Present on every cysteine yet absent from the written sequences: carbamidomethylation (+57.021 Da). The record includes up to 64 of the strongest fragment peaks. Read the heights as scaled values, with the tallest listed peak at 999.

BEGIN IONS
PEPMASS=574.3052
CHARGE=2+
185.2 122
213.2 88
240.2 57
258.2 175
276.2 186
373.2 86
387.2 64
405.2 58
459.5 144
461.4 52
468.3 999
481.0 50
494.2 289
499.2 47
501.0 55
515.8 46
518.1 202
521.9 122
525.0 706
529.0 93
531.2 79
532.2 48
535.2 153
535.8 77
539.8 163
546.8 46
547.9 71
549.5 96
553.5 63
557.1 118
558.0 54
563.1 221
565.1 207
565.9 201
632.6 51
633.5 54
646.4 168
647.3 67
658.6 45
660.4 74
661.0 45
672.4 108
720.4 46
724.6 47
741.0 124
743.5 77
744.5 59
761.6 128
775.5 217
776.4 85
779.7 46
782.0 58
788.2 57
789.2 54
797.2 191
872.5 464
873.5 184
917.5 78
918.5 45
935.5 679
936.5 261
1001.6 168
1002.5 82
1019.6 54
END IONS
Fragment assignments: y(2) 276.2; y(3) 405.2; y(5) 646.4; y(6) 775.5; y(7) 935.5; y(7) 2+ 468.3; y(8) 2+ 525.0; b(2) 213.2; b(3) 373.2; b(6) 743.5; b(7) 872.5; b(8) 1001.6; y(2)-H2O 258.2; y(3)-H2O 387.2; y(7)-H2O 917.5; a(2) 185.2; prec-H2O 2+ 565.1; y(5) isotope 647.3; y(6) isotope 776.4; b(7) isotope 873.5; y(7) isotope 936.5; b(8) isotope 1002.5
Candidate peptides: {"VLCEKLEEK": "99%"}
Formula: C49H86N12O17S
Monoisotopic mass: 1146.5955 Da
Precursor error: +0.3 ppm
Share of listed intensity explained: 58%
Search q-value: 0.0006
Protein's organism: Chlamydomonas reinhardtii

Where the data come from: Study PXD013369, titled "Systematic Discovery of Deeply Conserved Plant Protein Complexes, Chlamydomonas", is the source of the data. The specimen is from Chlamydomonas reinhardtii. Sample details: run type: fraction series; strain: UTEX 2337 (cell wall-less); material: whole cells; extract: nuclear extract (CelLytic PN kit); method: size exclusion fractionation (BioSep-SEC-s4000), Orbitrap Fusion; fraction: 27. Proteolysis: trypsin. Expect fragment mass errors of up to 0.5 m/z.